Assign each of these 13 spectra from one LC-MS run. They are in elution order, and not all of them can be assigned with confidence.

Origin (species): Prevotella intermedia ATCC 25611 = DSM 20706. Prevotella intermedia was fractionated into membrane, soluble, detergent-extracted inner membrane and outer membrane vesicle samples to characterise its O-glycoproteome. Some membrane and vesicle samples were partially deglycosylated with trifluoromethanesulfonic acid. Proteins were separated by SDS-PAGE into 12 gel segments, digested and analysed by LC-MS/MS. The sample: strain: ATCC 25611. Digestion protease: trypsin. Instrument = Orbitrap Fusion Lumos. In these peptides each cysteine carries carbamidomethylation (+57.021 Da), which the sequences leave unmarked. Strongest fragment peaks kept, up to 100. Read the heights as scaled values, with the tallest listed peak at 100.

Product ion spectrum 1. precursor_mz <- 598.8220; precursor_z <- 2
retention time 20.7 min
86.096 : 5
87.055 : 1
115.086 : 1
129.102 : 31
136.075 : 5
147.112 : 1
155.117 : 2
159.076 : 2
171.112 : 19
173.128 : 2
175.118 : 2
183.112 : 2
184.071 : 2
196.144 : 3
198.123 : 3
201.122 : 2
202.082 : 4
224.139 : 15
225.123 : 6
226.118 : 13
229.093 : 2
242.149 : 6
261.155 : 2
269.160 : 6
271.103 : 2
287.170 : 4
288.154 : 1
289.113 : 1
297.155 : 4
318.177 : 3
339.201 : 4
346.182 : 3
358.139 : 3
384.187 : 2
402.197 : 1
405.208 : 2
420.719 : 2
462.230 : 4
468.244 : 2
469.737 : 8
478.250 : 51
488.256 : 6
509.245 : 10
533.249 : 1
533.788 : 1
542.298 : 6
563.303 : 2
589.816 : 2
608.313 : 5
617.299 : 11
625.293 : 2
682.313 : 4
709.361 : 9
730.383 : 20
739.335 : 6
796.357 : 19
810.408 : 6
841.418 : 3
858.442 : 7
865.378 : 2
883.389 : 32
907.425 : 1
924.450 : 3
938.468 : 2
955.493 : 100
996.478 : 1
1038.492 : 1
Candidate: (+42.01)-AKPQIEANQR (fair) or AK(+42.01)PQIEANQR (speculative)
Observed mass: 1195.629 Da
Explained peaks for the leading candidate: y1 at 175.12, y4 at 488.26, y5 at 617.30, y6 at 730.38, y7 at 858.44, y8 at 955.49, y8(2+) at 478.25, y9(2+) at 542.30, b2 at 242.15, b3 at 339.20, y7-17 at 841.42, y7-18(2+) at 420.72, y8-17 at 938.47, y8-17(2+) at 469.74, y9-17(2+) at 533.79, b2-18 at 224.14, b2-17 at 225.12, p-18(2+) at 589.82, int PQ-28 at 198.12, int PQ at 226.12, int PQIE at 468.24, L/I immonium at 86.10, N immonium at 87.06

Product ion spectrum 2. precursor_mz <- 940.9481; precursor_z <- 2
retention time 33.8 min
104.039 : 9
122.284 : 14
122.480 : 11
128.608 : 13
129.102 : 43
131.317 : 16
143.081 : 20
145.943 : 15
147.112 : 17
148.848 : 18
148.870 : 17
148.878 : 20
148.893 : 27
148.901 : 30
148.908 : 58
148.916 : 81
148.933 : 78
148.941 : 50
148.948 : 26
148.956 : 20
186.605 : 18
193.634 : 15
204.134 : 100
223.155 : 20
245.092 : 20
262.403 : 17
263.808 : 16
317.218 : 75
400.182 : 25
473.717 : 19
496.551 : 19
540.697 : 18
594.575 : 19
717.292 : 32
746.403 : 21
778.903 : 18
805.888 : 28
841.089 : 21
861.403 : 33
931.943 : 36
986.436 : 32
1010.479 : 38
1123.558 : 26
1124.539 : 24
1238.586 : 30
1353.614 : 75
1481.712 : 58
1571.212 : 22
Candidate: AAEGAKDDLDNTM(+31.99)SLLGK (good)
Modifications: dioxidation on M13
Elemental formula: C76H129N21O32S
Monoisotopic mass: 1879.8833 Da
Mass error: -0.9 ppm
Bond coverage: 10 of 17
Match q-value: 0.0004
Observed mass: 1879.882 Da
Explained peaks: y1 at 147.11, y2 at 204.13, y3 at 317.22, y9 at 1010.48, y10 at 1123.56, y11 at 1238.59, y12 at 1353.61, y13 at 1481.71, b2 at 143.08, b5 at 400.18, b10 at 986.44, y1-18 at 129.10, y16-17(2+) at 861.40, b14-18(2+) at 717.29, p-18(2+) at 931.94

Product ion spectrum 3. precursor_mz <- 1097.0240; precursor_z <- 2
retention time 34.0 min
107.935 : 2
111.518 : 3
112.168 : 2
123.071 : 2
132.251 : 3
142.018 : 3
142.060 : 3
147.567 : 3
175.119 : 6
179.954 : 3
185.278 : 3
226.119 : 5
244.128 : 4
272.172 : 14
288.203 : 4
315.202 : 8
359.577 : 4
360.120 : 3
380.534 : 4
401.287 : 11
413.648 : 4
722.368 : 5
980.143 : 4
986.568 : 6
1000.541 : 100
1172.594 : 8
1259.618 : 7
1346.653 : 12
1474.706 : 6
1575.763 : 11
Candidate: VSGVQM(+15.99)TQSSGDPGS(+27.99)SSGVLIR (speculative) or VSGVQM(+15.99)TQSSGDPGSS(+27.99)SGVLIR (speculative) or VSGVQM(+15.99)TQSSGDPGSSS(+27.99)GVLIR (speculative)
Observed mass: 2192.033 Da
Explained peaks for the leading candidate: y1 at 175.12, y2 at 288.20, y3 at 401.29, y10 at 1000.54, y12 at 1172.59, y13 at 1259.62, y14 at 1346.65, y15 at 1474.71, y16 at 1575.76, b3 at 244.13, b3-18 at 226.12

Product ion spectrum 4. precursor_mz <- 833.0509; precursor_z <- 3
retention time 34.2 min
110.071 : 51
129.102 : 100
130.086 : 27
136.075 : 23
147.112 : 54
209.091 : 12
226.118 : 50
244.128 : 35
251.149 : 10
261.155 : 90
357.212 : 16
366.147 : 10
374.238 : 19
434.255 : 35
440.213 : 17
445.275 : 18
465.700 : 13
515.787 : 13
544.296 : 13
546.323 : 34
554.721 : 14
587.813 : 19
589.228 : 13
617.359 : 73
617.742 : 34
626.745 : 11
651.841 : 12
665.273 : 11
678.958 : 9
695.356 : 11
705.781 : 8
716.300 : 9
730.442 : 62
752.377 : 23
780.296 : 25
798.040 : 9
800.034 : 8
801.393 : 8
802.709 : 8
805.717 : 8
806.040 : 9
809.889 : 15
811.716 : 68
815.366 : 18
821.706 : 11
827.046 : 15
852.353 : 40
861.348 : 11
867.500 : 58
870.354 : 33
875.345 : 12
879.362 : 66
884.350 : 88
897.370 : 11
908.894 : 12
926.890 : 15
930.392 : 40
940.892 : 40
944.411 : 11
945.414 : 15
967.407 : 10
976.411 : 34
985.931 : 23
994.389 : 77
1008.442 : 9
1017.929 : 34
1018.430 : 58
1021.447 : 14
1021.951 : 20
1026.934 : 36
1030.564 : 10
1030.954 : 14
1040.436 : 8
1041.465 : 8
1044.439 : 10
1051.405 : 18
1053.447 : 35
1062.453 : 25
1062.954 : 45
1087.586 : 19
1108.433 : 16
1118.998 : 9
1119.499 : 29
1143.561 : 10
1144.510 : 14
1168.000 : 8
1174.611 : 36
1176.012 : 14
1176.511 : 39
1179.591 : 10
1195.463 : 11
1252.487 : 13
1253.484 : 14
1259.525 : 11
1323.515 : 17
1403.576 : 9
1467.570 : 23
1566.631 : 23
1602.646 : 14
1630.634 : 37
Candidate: unidentified
Observed mass: 2496.131 Da

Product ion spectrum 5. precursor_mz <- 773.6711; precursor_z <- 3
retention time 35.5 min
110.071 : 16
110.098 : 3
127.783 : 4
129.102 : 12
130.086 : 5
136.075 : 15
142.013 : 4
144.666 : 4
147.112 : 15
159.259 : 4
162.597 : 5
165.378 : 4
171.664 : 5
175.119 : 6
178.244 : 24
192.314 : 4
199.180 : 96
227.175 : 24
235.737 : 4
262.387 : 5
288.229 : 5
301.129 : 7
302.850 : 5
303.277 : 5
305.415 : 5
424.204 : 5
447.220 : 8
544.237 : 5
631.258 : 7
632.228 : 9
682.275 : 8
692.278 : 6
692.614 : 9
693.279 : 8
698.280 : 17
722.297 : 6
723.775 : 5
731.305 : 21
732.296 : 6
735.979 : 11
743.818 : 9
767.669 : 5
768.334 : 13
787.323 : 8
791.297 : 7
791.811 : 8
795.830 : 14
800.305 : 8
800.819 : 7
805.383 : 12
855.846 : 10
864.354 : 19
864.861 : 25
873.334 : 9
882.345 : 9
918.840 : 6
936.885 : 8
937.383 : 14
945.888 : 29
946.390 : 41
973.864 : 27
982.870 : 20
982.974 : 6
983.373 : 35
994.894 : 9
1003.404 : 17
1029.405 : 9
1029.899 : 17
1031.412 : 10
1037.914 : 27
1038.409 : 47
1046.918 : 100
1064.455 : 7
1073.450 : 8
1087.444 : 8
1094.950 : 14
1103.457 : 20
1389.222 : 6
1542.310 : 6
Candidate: LISDYHEVGGYGNAPFNNGEK and a calcium ion in place of two protons (+37.947 Da), position not fixed by the fragments (good)
Protein match: Hemin-binding protein (CUB97_05925, A0A2M8M9F8)
Observed mass: 2317.991 Da
Explained peaks: y1 at 147.11, y4 at 447.22, y7 at 805.38, y15(2+) at 795.83, y16(2+) at 864.35, y17(2+) at 945.89, y18(2+) at 1003.40, y19(2+) at 1046.92, y19(3+) at 698.28, y20(2+) at 1103.46, y20(3+) at 735.98, b2 at 227.18, b13(2+) at 722.30, b17(2+) at 936.89, y1-18 at 129.10, y1-17 at 130.09, y5-17 at 544.24, y15-17(2+) at 787.32, y16-17(2+) at 855.85, y17-17(2+) at 937.38, y18-17(2+) at 994.89, y19-18(2+) at 1037.91, y19-17(2+) at 1038.41, y20-17(2+) at 1094.95, a2 at 199.18, p-18(3+) at 767.67, int YH at 301.13, H immonium at 110.07, Y immonium at 136.08, y16(2+) iso1 at 864.86, y17(2+) iso1 at 946.39

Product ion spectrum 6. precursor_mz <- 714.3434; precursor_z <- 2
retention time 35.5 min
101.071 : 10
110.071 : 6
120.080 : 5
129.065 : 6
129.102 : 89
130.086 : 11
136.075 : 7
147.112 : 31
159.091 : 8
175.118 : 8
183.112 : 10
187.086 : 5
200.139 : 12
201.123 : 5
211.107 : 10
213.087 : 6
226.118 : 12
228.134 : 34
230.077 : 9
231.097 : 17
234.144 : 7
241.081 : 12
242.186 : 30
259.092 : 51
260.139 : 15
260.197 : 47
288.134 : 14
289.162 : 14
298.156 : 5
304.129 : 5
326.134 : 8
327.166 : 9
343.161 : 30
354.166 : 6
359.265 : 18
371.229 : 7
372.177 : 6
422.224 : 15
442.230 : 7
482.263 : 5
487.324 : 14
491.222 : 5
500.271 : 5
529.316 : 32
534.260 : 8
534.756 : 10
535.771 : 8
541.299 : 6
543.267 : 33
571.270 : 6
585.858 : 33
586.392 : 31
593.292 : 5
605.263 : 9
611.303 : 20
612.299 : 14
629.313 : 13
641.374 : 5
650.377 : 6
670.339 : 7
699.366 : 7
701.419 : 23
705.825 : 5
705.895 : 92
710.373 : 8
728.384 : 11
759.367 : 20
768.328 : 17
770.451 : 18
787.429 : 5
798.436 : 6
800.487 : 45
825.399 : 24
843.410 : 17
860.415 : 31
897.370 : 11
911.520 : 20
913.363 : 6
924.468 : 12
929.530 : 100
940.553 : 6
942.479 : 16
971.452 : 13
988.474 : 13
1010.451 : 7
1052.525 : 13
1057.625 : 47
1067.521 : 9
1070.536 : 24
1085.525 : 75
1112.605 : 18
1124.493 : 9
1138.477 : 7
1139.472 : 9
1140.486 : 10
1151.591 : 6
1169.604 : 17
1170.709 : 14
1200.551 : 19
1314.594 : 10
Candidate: INDPQTFW(+3.99)STSK (good)
Modifications: oxidation to kynurenine on W8
Elemental formula: C63H94N16O22
Monoisotopic mass: 1426.6729 Da
Mass error: -0.4 ppm
Bond coverage: 10 of 11
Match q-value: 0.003
Observed mass: 1426.672 Da
Explained peaks: y1 at 147.11, y2 at 234.14, y4 at 422.22, y5 at 612.30, y6 at 759.37, y7 at 860.42, y8 at 988.47, y9 at 1085.53, y9(2+) at 543.27, y10 at 1200.55, y11 at 1314.59, b2 at 228.13, b3 at 343.16, y1-18 at 129.10, y1-17 at 130.09, y8-17 at 971.45, y9-18 at 1067.52, y9-18(2+) at 534.26, y9-17(2+) at 534.76, b2-17 at 211.11, b3-17 at 326.13, a2 at 200.14, p-17(2+) at 705.83, int PQT at 327.17, Q immonium at 101.07, F immonium at 120.08, W immonium at 159.09

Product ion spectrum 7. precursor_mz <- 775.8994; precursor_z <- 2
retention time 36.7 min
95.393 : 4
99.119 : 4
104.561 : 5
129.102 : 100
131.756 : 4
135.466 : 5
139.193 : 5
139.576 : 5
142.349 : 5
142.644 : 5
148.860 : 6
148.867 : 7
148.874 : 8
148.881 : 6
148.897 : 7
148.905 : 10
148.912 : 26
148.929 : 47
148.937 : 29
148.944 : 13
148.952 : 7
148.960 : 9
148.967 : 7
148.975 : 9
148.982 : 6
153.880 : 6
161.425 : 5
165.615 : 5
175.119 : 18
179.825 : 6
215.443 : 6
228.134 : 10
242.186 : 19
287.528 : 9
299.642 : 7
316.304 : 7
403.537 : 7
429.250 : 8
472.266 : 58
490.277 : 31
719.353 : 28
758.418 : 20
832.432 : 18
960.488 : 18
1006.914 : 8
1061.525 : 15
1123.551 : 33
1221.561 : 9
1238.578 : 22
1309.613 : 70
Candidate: LKADYQINDW(+15.99)LR (fair)
Observed mass: 1549.784 Da
Explained peaks: y1 at 175.12, y3 at 490.28, y5 at 719.35, y6 at 832.43, y7 at 960.49, y8 at 1123.55, y9 at 1238.58, y10 at 1309.61, b2 at 242.19, b9 at 1061.53, y3-18 at 472.27, y9-17 at 1221.56

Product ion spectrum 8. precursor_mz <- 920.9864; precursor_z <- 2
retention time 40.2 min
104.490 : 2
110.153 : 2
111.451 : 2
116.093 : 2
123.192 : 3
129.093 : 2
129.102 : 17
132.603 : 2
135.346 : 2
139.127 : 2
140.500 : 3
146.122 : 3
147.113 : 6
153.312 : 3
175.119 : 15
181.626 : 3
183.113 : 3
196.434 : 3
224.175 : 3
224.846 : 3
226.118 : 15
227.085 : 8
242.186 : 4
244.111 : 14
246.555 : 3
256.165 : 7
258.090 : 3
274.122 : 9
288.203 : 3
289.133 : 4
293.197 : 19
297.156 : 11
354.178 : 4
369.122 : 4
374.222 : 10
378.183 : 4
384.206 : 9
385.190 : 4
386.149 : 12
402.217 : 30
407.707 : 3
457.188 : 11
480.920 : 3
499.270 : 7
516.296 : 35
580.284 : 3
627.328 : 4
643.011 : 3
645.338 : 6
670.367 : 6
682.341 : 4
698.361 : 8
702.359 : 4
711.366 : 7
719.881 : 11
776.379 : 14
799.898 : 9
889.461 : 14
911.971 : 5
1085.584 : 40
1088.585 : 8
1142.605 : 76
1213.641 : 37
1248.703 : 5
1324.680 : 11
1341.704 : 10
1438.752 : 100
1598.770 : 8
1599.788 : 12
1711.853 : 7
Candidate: KLCPQAGPVLMEPIMR with an M+1 precursor (firm)
Modifications: only the fixed ones
Elemental formula: C80H138N22O21S3
Monoisotopic mass: 1838.9569 Da
Bond coverage: 13 of 15
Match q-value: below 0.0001
Protein match: Elongation factor G (fusA, A0A0S3UJJ2)
Observed mass: 1839.958 Da (M+1 peak)
Explained peaks: y1 at 175.12, y4 at 516.30, y5 at 645.34, y6 at 776.38, y7 at 889.46, y9 at 1085.58, y10 at 1142.61, y11 at 1213.64, y12 at 1341.70, y13 at 1438.75, y13(2+) at 719.88, y14 at 1598.77, y14(2+) at 799.90, y15 at 1711.85, b2 at 242.19, b3 at 402.22, b4 at 499.27, b5 at 627.33, b6 at 698.36, b12 at 1324.68, b13(2+) at 711.37, y2-17 at 289.13, b2-18 at 224.18, b3-18 at 384.21, b3-17 at 385.19, b13-18(2+) at 702.36, a3 at 374.22, a6 at 670.37, p-17(2+) at 911.97, int PQ at 226.12, int CP at 258.09, int LC at 274.12, int PQA at 297.16, int PQAG at 354.18, int CPQ at 386.15, int CPQA at 457.19

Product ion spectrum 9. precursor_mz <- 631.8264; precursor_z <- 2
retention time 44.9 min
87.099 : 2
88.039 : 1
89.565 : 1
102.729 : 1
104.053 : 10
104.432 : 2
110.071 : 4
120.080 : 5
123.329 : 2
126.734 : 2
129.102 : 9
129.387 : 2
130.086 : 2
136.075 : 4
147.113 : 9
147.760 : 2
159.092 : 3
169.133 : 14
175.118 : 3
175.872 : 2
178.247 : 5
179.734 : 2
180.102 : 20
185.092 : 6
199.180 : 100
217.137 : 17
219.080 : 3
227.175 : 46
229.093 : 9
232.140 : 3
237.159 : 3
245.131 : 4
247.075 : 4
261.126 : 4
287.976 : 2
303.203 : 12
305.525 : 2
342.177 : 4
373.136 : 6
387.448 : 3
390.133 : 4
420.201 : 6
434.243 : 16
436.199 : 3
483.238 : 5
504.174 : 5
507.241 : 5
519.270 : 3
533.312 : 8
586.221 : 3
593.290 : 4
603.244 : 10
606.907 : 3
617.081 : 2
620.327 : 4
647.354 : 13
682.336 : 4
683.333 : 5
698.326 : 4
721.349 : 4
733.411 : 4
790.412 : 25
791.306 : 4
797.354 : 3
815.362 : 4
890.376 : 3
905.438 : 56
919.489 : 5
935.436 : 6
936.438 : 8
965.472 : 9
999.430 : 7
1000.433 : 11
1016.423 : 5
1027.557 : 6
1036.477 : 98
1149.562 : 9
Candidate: LLMDE(+14.02)NVMGVK (good)
Modifications: methylation on E5
Elemental formula: C54H95N13O17S2
Monoisotopic mass: 1261.6410 Da
Mass error: -2.2 ppm
Bond coverage: 9 of 10
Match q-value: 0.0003
Observed mass: 1261.638 Da
Explained peaks: y1 at 147.11, y3 at 303.20, y4 at 434.24, y5 at 533.31, y6 at 647.35, y7 at 790.41, y8 at 905.44, y9 at 1036.48, y10 at 1149.56, b2 at 227.18, y1-18 at 129.10, y1-17 at 130.09, a2 at 199.18, int LM-28 at 217.14, int MD-28 at 219.08, int LM at 245.13, int MD at 247.08, int DE(+14.02)N at 373.14, int MDE(+14.02) at 390.13, int MDE(+14.02)N at 504.17, D immonium at 88.04, M immonium at 104.05

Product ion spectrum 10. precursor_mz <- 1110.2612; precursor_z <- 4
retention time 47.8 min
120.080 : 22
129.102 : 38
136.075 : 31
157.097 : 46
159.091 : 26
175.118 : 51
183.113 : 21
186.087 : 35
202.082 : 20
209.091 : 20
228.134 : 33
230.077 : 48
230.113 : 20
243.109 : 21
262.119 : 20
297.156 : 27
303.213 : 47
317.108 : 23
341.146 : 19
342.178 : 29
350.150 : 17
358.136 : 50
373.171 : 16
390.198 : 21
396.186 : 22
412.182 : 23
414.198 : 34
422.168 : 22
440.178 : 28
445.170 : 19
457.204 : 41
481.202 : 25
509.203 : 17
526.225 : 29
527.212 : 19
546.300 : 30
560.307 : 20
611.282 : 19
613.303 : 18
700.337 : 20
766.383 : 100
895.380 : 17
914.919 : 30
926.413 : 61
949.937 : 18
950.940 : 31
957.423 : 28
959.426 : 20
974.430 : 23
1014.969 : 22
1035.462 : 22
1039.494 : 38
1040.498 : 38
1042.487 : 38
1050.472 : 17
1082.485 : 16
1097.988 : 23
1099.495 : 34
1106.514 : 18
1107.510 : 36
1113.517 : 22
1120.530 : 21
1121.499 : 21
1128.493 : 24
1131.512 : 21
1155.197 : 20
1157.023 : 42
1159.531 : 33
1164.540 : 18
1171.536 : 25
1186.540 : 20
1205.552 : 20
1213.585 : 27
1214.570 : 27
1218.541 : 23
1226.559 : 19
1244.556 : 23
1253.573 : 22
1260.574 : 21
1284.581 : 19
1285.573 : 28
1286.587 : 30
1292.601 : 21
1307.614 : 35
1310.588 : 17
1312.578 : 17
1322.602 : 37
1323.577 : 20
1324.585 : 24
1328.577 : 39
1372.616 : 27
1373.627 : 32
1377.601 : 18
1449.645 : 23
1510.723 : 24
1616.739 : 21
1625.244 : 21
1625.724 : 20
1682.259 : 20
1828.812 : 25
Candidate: VGANDSPTSQVDNDNKYWIAQGQAMFNLSNMLCGYNEKR with an M+2 precursor (fair)
Observed mass: 4437.016 Da (M+2 peak)
Explained peaks: y1 at 175.12, y2 at 303.21, y4 at 546.30, y6 at 766.38, y7 at 926.41, y8 at 1039.49, y10 at 1284.58, y16(2+) at 974.43, b2 at 157.10, b3 at 228.13, b4 at 342.18, b5 at 457.20, b10 at 957.42, b12 at 1171.54, b13 at 1285.57, y21-17(2+) at 1214.57, y22-17(2+) at 1307.61, y28-17(2+) at 1682.26, b5-17 at 440.18, b6-18 at 526.23, b6-17 at 527.21, b16-17 at 1625.72, b30-17(2+) at 1625.24, a2 at 129.10, int GAN at 243.11, int NDS at 317.11, int AMF at 350.15, int GAND at 358.14, int SPTS at 373.17, int PTSQ at 414.20, F immonium at 120.08, Y immonium at 136.08, W immonium at 159.09, y8 iso1 at 1040.50, b13 iso1 at 1286.59

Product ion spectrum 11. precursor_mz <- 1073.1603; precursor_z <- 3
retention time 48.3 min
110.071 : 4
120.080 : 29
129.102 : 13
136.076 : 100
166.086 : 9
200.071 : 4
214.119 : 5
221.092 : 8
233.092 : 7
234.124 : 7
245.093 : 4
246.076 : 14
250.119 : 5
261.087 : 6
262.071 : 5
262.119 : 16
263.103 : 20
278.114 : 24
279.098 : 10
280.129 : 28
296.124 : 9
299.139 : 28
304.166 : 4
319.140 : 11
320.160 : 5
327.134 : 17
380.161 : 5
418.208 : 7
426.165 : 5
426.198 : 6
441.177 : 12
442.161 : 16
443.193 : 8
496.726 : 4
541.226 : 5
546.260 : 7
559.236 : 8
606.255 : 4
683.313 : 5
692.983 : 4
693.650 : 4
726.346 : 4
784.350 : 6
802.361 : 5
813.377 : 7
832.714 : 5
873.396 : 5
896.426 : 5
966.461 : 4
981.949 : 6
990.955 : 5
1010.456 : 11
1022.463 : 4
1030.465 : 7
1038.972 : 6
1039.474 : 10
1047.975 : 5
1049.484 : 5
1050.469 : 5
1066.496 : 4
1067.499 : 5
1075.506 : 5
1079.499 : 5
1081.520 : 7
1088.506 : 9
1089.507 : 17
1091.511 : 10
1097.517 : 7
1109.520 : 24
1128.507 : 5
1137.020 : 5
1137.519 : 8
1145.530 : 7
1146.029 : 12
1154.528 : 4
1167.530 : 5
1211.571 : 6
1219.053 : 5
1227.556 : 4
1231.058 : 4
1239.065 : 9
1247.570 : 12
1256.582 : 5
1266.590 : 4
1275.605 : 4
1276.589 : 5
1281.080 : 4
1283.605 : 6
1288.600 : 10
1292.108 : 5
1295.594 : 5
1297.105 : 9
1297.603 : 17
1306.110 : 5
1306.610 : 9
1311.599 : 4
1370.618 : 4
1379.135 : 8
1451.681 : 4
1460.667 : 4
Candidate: EDKADKDAHVWGVNLDGNNIN(+0.98)FGVYYNF with an M+2 precursor (tentative) or EDKADKDAHVWGVNLDGN(+0.98)NINFGVYYNF with an M+2 precursor (speculative) or EDKADKDAHVWGVNLDGNN(+0.98)INFGVYYNF with an M+2 precursor (speculative) or EDKADKDAHVWGVN(+0.98)LDGNNINFGVYYNF with an M+2 precursor (speculative)
Observed mass: 3216.459 Da (M+2 peak)
Explained peaks for the leading candidate: y1 at 166.09, y2 at 280.13, y3 at 443.19, y4 at 606.26, y9 at 1137.52, b5 at 559.24, b7 at 802.36, b8 at 873.40, b9 at 1010.46, b10 at 1109.52, b11 at 1295.59, b13 at 1451.68, b13(2+) at 726.35, b22(2+) at 1227.56, y2-18 at 262.12, y2-17 at 263.10, y3-17 at 426.17, y22-17(2+) at 1256.58, b4-18 at 426.20, b5-18 at 541.23, b7-18 at 784.35, b9-18(2+) at 496.73, b10-18 at 1091.51, b10-18(2+) at 546.26, b21-17(2+) at 1145.53, b22-17(2+) at 1219.05, b23-17(2+) at 1247.57, b24-17(2+) at 1297.11, a10 at 1081.52, p-18(3+) at 1066.50, int VN at 214.12, int YN-28 at 250.12, int YN at 278.11, int YY-28 at 299.14, int FGV at 304.17, int GVY at 320.16, int YY at 327.13, int YYN at 441.18, H immonium at 110.07, F immonium at 120.08, Y immonium at 136.08, b21-17(2+) iso1 at 1146.03, b24-17(2+) iso1 at 1297.60

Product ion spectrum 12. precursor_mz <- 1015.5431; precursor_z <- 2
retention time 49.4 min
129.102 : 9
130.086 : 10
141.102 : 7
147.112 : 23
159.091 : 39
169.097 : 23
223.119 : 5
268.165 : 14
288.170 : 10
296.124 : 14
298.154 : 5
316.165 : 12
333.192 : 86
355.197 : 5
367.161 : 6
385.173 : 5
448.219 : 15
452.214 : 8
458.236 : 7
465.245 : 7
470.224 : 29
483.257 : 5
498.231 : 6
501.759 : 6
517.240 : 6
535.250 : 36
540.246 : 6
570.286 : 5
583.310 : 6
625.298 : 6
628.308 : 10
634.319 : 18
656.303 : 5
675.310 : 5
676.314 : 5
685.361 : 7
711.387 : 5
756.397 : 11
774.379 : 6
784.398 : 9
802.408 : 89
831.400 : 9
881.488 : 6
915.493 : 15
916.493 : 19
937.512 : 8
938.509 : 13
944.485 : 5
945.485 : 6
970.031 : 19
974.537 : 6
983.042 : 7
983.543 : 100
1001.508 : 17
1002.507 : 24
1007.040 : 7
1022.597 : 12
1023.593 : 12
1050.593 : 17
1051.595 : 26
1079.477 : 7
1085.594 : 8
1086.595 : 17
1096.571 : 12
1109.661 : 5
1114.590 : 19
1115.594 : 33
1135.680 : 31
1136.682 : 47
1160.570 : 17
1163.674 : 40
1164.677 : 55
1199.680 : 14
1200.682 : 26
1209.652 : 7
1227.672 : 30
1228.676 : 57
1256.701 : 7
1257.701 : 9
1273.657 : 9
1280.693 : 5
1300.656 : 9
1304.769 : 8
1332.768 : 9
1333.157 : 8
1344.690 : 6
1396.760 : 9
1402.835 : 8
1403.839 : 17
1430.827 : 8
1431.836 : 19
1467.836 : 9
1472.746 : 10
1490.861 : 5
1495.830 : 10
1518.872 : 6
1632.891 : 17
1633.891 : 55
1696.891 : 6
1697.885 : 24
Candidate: M(+15.99)REEIVGLGIIPAVSDWK with an M+1 precursor (firm)
Modifications: oxidation on M1
Elemental formula: C91H149N23O27S
Monoisotopic mass: 2028.0714 Da
Bond coverage: 12 of 17
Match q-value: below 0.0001
Protein match: Malate dehydrogenase (CTM46_00635, A0A0H5B2W5)
Observed mass: 2029.072 Da (M+1 peak)
Explained peaks: y1 at 147.11, y2 at 333.19, y3 at 448.22, y4 at 535.25, y5 at 634.32, y7 at 802.41, y8 at 915.49, y10 at 1085.59, b5 at 675.31, b6 at 774.38, b7 at 831.40, b8 at 944.49, b9 at 1001.51, b10 at 1114.59, b11 at 1227.67, b16 at 1696.89, y1-18 at 129.10, y1-17 at 130.09, y2-17 at 316.17, y4-18 at 517.24, y7-18 at 784.40, b4-64 at 498.23, b9-64 at 937.51, b10-64 at 1050.59, b10-18 at 1096.57, b11-64 at 1163.67, b11-18 at 1209.65, b14-64 at 1430.83, b16-64 at 1632.89, a8 at 916.49, a10 at 1086.60, a11 at 1199.68, p-64(2+) at 983.04, int PAV at 268.17, int PAVS at 355.20, int PAVSD at 470.22, int PAVSDW at 656.30, W immonium at 159.09, b5 iso1 at 676.31, b9-64 iso1 at 938.51, b8 iso1 at 945.49, p-64(2+) iso1 at 983.54, b9 iso1 at 1002.51, b10-64 iso1 at 1051.60, b10 iso1 at 1115.59, b11-64 iso1 at 1164.68, a11 iso1 at 1200.68, b11 iso1 at 1228.68, b14-64 iso1 at 1431.84, b16-64 iso1 at 1633.89, b16 iso1 at 1697.89

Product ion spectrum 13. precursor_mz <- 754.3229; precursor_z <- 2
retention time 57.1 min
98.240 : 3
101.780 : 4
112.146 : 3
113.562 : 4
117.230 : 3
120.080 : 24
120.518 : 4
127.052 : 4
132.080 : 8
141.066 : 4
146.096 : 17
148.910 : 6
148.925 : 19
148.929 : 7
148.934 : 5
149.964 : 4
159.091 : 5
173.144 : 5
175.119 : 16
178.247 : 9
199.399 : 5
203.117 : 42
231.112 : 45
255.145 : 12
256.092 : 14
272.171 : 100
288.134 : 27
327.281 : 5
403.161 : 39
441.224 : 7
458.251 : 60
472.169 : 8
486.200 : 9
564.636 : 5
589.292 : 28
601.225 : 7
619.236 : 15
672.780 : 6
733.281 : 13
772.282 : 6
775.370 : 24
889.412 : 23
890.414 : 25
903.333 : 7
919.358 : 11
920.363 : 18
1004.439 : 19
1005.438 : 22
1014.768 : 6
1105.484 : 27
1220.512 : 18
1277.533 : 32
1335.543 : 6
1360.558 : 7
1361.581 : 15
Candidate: (+26.02)-FGGDTDNWMWPR (good)
Modifications: an acetaldehyde adduct on the N-terminus
Monoisotopic mass: 1506.6350 Da
Mass error: -2.5 ppm
Bond coverage: 10 of 11
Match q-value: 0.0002
Observed mass: 1506.631 Da
Explained peaks: y1 at 175.12, y2 at 272.17, y3 at 458.25, y4 at 589.29, y5 at 775.37, y6 at 889.41, y7 at 1004.44, y8 at 1105.48, y9 at 1220.51, y10 at 1277.53, b2 at 231.11, b3 at 288.13, b4 at 403.16, b6 at 619.24, b7 at 733.28, b8 at 919.36, y2-17 at 255.15, y3-17 at 441.22, b5-18 at 486.20, b6-18 at 601.23, a1 at 146.10, a2 at 203.12, F immonium at 120.08, W immonium at 159.09, y6 iso1 at 890.41, y7 iso1 at 1005.44